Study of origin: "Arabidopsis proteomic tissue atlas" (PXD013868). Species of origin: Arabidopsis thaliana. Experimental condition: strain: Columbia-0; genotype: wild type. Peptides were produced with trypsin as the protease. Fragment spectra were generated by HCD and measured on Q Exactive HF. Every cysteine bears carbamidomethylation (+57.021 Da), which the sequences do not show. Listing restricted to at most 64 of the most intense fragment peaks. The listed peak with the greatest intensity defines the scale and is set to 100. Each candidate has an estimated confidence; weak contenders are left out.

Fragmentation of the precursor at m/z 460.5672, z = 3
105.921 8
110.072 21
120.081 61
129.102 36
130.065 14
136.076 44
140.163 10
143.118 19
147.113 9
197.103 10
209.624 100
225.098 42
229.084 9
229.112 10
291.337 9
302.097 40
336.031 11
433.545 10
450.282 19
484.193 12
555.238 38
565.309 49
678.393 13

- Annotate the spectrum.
  - 450.28: y3
- 565.31: y4
- 678.39: y5
- 225.10: b2
- 484.19: b4
- 555.24: b5
- 197.10: a2
- 110.07: Imm-H
- 120.08: Imm-F

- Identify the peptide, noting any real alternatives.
  SHMQAFIDKFR (99%)